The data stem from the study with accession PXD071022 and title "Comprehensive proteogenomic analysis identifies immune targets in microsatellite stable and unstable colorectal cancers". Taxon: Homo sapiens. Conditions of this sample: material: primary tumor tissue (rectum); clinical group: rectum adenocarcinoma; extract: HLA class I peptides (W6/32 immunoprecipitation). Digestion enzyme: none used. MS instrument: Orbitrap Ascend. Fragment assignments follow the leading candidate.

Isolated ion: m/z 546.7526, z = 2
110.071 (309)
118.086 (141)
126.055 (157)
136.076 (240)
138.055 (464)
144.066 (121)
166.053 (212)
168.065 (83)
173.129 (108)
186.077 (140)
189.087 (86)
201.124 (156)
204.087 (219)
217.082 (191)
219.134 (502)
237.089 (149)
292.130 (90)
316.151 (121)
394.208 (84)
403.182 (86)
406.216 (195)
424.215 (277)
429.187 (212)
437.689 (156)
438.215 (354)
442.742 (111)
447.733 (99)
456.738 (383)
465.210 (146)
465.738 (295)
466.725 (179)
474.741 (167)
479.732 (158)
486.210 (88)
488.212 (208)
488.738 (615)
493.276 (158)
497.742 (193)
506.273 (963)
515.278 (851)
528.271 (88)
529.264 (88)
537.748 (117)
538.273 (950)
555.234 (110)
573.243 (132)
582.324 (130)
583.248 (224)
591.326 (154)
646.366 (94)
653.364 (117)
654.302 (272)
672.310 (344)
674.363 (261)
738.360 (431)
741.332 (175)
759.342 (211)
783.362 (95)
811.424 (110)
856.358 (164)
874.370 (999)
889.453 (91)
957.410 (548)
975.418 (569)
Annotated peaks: imm H 110.07, y1+ 118.09, imm Y 136.08, y2-H2O+ 201.12, y2+ 219.13, b2+ 292.13, y3-H2O+ 316.15, y4-H2O+ 403.18, b3+ 429.19, b8++ 437.69, b4+ 486.21, b9++ 488.21, p-H2O++ 537.75, b5-H2O+ 555.23, b5+ 573.24, b6-H2O+ 654.30, b6+ 672.31, b7-H2O+ 741.33, b7+ 759.34, y8-H2O+ 783.36, b8-H2O+ 856.36, b8+ 874.37, b9-H2O+ 957.41, b9+ 975.42
Peptide candidates: {"YQHGSVSDTV": "99%"}
Modified residues: none; Precursor error: +2.1 ppm; Share of listed intensity explained: 38%; Protein's organism: Homo sapiens; Precursor neutral mass: 1091.491 Da